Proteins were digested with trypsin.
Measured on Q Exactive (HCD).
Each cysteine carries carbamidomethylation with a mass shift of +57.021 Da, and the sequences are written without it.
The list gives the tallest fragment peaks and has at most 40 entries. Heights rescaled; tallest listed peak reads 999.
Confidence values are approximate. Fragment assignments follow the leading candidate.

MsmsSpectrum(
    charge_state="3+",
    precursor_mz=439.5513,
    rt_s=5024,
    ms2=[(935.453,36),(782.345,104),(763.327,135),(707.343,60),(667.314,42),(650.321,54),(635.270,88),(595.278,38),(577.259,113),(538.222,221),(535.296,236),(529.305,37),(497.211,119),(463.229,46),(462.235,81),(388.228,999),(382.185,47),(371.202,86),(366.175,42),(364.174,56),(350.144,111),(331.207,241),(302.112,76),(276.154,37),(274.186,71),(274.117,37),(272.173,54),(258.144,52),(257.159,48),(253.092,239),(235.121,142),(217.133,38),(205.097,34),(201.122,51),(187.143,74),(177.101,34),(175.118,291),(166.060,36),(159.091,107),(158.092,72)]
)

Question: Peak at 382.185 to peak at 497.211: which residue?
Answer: Peak-to-peak difference 115.026; matches aspartate (D), residue mass 115.027.

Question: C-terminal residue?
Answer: Arginine, i.e. R.

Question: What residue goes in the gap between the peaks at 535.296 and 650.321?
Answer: Taking the difference yields 115.025, in agreement with aspartate (D), residue mass 115.027.

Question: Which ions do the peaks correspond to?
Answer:
| m/z | ion |
|---|---|
| 175.118 | y1 +R |
| 274.186 | y2 +V |
| 331.207 | y3 +G |
| 388.228 | y4 +G |
| 535.296 | y5 +F |
| 650.321 | y6 +D |
| 707.343 | y7 +G |
| 935.453 | y9 +DI |
| 382.185 | b3 +FPH |
| 497.211 | b4 +D |
| 667.314 | b6 +IG |
| 782.345 | b7 +D |
| 158.092 | y1-17 |
| 257.159 | y2-17 |
| 371.202 | y4-17 |
| 364.174 | b3-18 |
| 217.133 | a2 |
| 177.101 | int. FG-28 |
| 205.097 | int. FG |
| 253.092 | int. HD |
| 350.144 | int. PHD |
| 366.175 | int. HDI |
| 463.229 | int. PHDI |

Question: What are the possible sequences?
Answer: FPHDIGDFGGVR - almost certain

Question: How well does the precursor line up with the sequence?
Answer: Against the calculated m/z of 439.5509, the error is +0.9 ppm.

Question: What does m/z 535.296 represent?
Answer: That's y5 at m/z 535.296, in other words the last 5 residues (FGGVR), charge 1+.